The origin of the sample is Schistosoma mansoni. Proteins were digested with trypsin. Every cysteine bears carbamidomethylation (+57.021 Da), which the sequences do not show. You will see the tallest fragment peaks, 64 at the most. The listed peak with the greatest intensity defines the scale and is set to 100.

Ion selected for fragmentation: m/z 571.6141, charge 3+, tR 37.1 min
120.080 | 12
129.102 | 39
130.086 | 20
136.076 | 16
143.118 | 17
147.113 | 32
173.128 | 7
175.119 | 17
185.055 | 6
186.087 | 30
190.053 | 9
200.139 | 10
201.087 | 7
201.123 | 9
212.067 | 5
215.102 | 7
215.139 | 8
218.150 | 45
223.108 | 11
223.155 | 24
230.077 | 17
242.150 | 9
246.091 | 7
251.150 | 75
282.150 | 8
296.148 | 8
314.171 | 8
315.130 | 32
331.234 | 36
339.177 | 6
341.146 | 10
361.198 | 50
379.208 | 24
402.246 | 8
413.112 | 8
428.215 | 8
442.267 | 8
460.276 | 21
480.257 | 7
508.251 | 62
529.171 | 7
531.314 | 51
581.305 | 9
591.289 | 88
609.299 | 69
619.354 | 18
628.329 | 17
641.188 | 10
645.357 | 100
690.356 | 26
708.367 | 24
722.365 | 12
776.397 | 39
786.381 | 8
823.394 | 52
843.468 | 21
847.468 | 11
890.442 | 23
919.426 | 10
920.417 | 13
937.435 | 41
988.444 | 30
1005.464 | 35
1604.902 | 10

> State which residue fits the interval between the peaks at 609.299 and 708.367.
The separation is 99.068, consistent with valine (V) at residue mass 99.068.

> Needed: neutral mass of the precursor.
The value is 1711.820 Da, the product of (m/z − 1.00728) and 3.

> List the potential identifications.
HLQETVDNMNAEIAK (99%)

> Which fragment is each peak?
y1-H2O 129.102
y1-NH3 130.086
y1 147.113
internal NA 186.087
y2-H2O 200.139
internal AE 201.087
y2-NH3 201.123
internal VD 215.102
y2 218.150
a2 223.155
internal DN 230.077
internal LQ 242.150
internal NM 246.091
b2 251.150
b5-H2O++ 296.148
internal AEI 314.171
internal NAE 315.130
y3 331.234
b3-H2O 361.198
b3 379.208
internal NAEI 428.215
y4-H2O 442.267
y4 460.276
a4 480.257
b4 508.251
y5 531.314
a5 581.305
b5-H2O 591.289
b5 609.299
y6-NH3 628.329
y6 645.357
b6-H2O 690.356
b6 708.367
y7 776.397
b7 823.394
y8 890.442
b8-H2O 919.426
b8-NH3 920.417
b8 937.435
y9-NH3 988.444
y9 1005.464

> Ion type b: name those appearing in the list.
b2, b3, b4, b5, b6, b7 and b8.

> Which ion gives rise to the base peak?
At m/z 645.357 the ion is y6, which denotes the last 6 residues (NAEIAK), charge 1+.

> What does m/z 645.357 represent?
mz=645.357; ion=y6; description=the last 6 residues (NAEIAK), charge 1+

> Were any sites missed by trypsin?
Zero.